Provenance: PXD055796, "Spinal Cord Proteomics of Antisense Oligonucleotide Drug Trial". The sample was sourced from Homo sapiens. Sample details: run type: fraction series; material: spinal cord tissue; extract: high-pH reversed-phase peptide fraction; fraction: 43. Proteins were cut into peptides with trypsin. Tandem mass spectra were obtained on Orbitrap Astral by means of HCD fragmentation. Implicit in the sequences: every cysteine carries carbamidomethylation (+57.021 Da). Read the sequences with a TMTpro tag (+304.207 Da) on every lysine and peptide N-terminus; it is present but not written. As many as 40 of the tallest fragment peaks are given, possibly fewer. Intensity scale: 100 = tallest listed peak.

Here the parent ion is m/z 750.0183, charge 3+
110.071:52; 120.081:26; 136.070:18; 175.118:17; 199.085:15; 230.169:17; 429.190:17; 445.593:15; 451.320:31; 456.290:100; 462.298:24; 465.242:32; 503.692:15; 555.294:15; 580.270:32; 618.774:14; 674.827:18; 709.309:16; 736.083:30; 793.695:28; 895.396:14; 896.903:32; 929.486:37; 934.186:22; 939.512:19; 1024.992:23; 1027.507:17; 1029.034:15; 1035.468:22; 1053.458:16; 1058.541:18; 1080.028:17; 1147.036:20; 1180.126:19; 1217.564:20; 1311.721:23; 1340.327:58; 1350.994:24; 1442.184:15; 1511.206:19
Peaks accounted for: 175.12: y1 +R | 456.29: y4 +PAL | 929.49: y8 | 1058.54: y9 +E | 465.24: b1 +C | 580.27: b2 +D | 895.40: b4 +WE | 1053.46: b6 +TG | 1035.47: b6-18 | 110.07: immonium H | 120.08: immonium F
Peptide: CDWETGHEPFNDPALR
Posterior probability: 0.98
PTMs: only the fixed ones | Molecular formula: C92[13C]7H143N25[15N]2O31S | Calculated monoisotopic mass: 2247.0340 Da | Error: -0.4 ppm | Explained intensity: 37% | Bond coverage: 8 of 15 | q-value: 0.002 | From protein: Cytoplasmic FMR1-interacting protein 1 (CYFIP1, Q7L576) | Taxon: Homo sapiens | Observed mass: 2247.033 Da | Cleavage: one end was not made by the enzyme | Residues whose order the peaks leave open: W3-E4, T5-G6, P9-D12, P13-L15